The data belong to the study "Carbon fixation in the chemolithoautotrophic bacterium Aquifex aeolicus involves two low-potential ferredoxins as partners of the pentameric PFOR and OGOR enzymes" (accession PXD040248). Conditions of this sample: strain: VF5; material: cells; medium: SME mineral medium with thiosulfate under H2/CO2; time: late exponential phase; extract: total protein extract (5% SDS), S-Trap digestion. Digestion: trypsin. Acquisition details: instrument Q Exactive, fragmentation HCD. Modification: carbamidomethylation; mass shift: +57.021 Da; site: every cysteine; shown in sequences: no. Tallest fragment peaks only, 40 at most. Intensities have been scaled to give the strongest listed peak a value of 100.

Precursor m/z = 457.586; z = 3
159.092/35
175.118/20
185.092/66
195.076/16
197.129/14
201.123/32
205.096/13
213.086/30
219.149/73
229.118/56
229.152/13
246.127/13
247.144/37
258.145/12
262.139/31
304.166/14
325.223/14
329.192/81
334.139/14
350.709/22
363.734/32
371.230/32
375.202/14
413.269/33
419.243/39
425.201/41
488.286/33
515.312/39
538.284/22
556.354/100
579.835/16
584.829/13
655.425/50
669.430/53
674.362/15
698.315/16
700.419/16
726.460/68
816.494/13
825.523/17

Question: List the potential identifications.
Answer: DPEGFVAVVKPGR (99%)

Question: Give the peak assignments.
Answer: 175.118 y1, 185.092 a2, 195.076 b2-H2O, 205.096 int(GF), 213.086 b2, 219.149 int(FV-CO), 247.144 int(FV), 304.166 int(GFV), 325.223 int(VKP), 329.192 y3, 334.139 int(EGF), 363.734 y7^2+, 375.202 int(GFVA), 413.269 y8^2+, 419.243 y12^3+, 515.312 y10^2+, 556.354 y5, 579.835 y11^2+, 655.425 y6, 698.315 b7-H2O, 726.460 y7, 825.523 y8